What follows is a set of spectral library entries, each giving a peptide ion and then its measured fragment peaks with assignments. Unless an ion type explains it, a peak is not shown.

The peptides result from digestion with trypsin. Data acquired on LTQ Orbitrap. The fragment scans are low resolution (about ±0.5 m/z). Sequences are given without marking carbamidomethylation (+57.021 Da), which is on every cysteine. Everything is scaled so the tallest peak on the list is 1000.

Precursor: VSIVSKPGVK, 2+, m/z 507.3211
mz=282.25, rel=256, ion=b3-H2O
mz=300.23, rel=134, ion=b3
mz=357.87, rel=135, ion=y7^2+
mz=371.36, rel=115, ion=a4
mz=399.25, rel=106, ion=b4
mz=400.29, rel=281, ion=y4
mz=401.42, rel=60, ion=y4 13C
mz=414.32, rel=1000, ion=y8^2+
mz=448.74, rel=68, ion=y9-H2O^2+
mz=457.89, rel=598, ion=y9^2+
mz=498.69, rel=832, ion=precursor-H2O^2+
mz=528.52, rel=150, ion=y5
mz=615.40, rel=956, ion=y6
mz=616.48, rel=295, ion=y6 13C
mz=714.49, rel=896, ion=y7
mz=715.65, rel=332, ion=y7 13C
mz=827.52, rel=211, ion=y8
mz=867.56, rel=64, ion=b9
P(correct): 99%

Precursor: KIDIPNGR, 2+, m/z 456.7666
mz=232.15, rel=201, ion=y2
mz=357.19, rel=147, ion=b3
mz=426.28, rel=135, ion=y4-NH3
mz=443.38, rel=263, ion=y4
mz=447.52, rel=1000, ion=precursor-H2O^2+
mz=556.37, rel=432, ion=y5
mz=671.40, rel=507, ion=y6
mz=672.50, rel=73, ion=y6 13C
mz=784.48, rel=474, ion=y7
P(correct): 99%

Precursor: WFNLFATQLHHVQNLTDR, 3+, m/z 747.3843
mz=334.35, rel=100, ion=b2
mz=448.25, rel=75, ion=b3
mz=636.55, rel=149, ion=y16^3+
mz=731.64, rel=333, ion=y12^2+
mz=766.89, rel=405, ion=y13^2+
mz=812.25, rel=81, ion=b13^2+
mz=840.90, rel=764, ion=y14^2+
mz=897.31, rel=266, ion=y15^2+
mz=954.27, rel=1000, ion=y16^2+
mz=1027.91, rel=113, ion=y17^2+
P(correct): 99%

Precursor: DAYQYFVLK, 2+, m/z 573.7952
mz=480.95, rel=347, ion=y7^2+
mz=506.57, rel=215, ion=y4
mz=564.75, rel=1000, ion=precursor-H2O^2+
mz=669.55, rel=209, ion=y5
mz=797.57, rel=206, ion=y6
mz=960.59, rel=252, ion=y7
mz=1000.64, rel=132, ion=b8
P(correct): 99%